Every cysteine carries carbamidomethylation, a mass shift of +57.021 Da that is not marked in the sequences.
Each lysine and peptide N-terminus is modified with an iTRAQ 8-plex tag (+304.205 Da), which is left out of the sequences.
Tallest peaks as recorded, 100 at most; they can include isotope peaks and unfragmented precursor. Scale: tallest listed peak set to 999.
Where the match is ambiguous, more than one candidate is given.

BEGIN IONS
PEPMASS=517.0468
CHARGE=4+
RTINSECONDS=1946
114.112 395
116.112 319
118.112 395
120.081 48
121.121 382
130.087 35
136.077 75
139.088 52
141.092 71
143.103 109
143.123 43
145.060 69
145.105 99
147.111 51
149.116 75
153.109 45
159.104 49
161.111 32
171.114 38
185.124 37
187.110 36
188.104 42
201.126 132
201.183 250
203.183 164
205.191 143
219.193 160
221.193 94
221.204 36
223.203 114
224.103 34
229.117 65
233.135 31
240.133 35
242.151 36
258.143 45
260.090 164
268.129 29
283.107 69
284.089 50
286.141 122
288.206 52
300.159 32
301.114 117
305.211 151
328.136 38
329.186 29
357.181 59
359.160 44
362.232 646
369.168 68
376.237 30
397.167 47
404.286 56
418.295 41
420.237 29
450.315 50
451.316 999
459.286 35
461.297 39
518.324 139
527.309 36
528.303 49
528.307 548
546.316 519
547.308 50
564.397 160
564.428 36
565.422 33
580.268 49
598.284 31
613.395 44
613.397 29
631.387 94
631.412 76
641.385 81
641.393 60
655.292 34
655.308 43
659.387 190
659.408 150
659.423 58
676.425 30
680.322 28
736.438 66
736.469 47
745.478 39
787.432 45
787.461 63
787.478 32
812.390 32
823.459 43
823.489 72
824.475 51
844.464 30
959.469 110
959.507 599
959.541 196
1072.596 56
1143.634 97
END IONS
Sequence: GPSLQGDLAVSGDIK (0.99)
PTMs: only the fixed ones | Chemical formula: C76[13C]14H153N23[15N]2O29 | Precursor error: -4.6 ppm | Backbone bonds with an ion: 12 of 14 | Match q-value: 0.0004 | Species: Felis catus
Fragment matches:
| m/z | ion |
|---|---|
| 114.112 | reporter |
| 116.112 | reporter |
| 118.112 | reporter |
| 121.121 | reporter |
| 145.060 | internal SG |
| 171.114 | internal AV |
| 229.117 | internal DL |
| 240.133 | internal AVS-H2O |
| 242.151 | internal LQ |
| 258.143 | internal AVS |
| 260.090 | internal SGD |
| 286.141 | internal GDL |
| 301.114 | internal QGD |
| 305.211 | tag ion |
| 362.232 | b1 |
| 451.316 | y1 |
| 459.286 | b2 |
| 528.307 | b3-H2O |
| 546.316 | b3 |
| 564.397 | y2 |
| 598.284 | internal PSLQGD |
| 641.393 | b4-H2O |
| 659.408 | b4 |
| 736.438 | y4 |
| 787.461 | b5 |
| 823.489 | y5 |
| 959.507 | b7 |
| 1072.596 | b8 |
| 1143.634 | b9 |

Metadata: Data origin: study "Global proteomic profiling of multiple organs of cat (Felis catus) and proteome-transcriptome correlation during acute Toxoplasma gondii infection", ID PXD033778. The sample derives from Felis catus. Recorded for this sample: time: 7 days post-infection. Proteolysis: trypsin. The instrument in this experiment was TripleTOF 5600.